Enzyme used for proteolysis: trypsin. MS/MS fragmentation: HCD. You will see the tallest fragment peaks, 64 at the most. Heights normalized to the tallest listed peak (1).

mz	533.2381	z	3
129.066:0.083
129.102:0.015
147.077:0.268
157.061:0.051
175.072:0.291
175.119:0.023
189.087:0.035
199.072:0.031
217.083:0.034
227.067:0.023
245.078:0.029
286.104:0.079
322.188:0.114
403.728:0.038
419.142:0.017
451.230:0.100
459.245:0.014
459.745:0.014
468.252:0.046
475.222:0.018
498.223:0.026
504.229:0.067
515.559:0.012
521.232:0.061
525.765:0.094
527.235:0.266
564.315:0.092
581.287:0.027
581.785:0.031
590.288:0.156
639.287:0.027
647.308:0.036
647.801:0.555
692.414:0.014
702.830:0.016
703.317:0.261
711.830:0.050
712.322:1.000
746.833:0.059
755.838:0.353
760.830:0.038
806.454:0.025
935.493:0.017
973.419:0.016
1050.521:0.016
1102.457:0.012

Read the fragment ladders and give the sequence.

The precursor is at m/z 533.2381, its charge is 3+, and its neutral mass is 1596.692 Da.

y-ion series, C-terminus onward, starting at 19.018 (water plus a proton):
y1 175.119: +156.101 = R
y2 322.188: +147.069 = F
y3 451.230: +129.042 = E
y4 564.315: +113.085 = L/I
y5 692.414: +128.099 = K
y6 806.454: +114.040 = N
y7 935.493: +129.039 = E
y8 1050.521: +115.028 = perhaps D
The last y ion falls 547.18 short of MH+, which corresponds to a gap, left open

Reading the b ions from the N-terminus, with a proton (1.007) as the start:
b2 175.072: +174.065 = perhaps S + S
b4 419.142: +244.070 = a gap consistent with D + E, or M(+15.99) + P

b 419.142 plus y 1050.521 differs from the neutral mass plus two protons by 129.04 = E

From these steps alone: (174.065 Da)(244.070 Da)E(115.028 Da)ENKLEFR. L is written for L/I.

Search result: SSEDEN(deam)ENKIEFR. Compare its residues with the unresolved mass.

174.065 Da is SS, whose residues add up to 174.064.
244.070 Da is ED, whose residues add up to 244.070.
115.028 Da is N(deam), whose residues add up to 115.027.
The peptide's calculated mass is 1596.690 Da.

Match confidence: very strong
Peak labels: 175.119 y1+; 322.188 y2+; 451.230 y3+; 564.315 y4+; 692.414 y5+; 806.454 y6+; 403.728 y6++; 935.493 y7+; 468.252 y7++; 1050.521 y8+; 525.765 y8++; 590.288 y9++; 647.801 y10++; 712.322 y11++; 755.838 y12++; 504.229 y12+++; 175.072 b2+; 419.142 b4+; 459.245 y7-H2O++; 581.287 y9-H2O++; 639.287 y10-NH3++; 703.317 y11-H2O++; 746.833 y12-H2O++; 157.061 b2-H2O+; 286.104 b3-H2O+; 147.077 a2+; 527.235 parent-H2O+++; 189.087 SE-CO internal; 199.072 SE-H2O internal; 217.083 SE internal; 227.067 ED-H2O internal; 245.078 ED internal; 459.745 y7-H2O++ 13C; 581.785 y9-H2O++ 13C